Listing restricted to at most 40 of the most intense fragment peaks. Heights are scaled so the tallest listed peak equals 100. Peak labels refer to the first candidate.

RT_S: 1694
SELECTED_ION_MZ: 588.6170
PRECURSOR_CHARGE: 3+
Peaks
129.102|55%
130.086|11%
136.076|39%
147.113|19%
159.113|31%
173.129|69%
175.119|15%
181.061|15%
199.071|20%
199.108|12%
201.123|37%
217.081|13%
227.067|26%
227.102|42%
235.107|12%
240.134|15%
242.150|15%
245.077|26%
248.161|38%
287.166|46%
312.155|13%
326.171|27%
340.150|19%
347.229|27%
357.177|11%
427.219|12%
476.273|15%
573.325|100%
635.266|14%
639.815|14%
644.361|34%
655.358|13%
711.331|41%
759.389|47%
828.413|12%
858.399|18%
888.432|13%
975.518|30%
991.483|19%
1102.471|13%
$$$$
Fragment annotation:
129.102 → y1-H2O
130.086 → y1-NH3
147.113 → y1
173.129 → int. VT-CO
199.108 → int. PE-CO
201.123 → int. VT
217.081 → a2
227.067 → b2-H2O
227.102 → int. PE
242.150 → int. LQ
245.077 → b2
248.161 → y2
287.166 → y5^2
326.171 → int. PEV
340.150 → b3-H2O
347.229 → y3
357.177 → int. DLQ
427.219 → int. PEVT
476.273 → y4
573.325 → y5
639.815 → y11^2
644.361 → y6
711.331 → b6-H2O
759.389 → y7
858.399 → b7-H2O
888.432 → y8
1102.471 → b9-H2O
Rank 1: EDLQKDFEDAPEVTK 99%
Formula: C76H118N18O30
Theoretical neutral mass: 1762.8261 Da
Intensity explained: 76%
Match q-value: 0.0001
Protein match: Type VI secretion protein (MXAN_4808, Q1D304)
Position in protein: 124-138
Species: Myxococcus xanthus
Neutral mass: 1762.829 Da
Order taken from the database: E1-D2, L3-Q4, K5-F7

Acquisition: The sample was obtained from Myxococcus xanthus DK 1622. Cleavage enzyme: trypsin. Mass spectrometer: Q Exactive.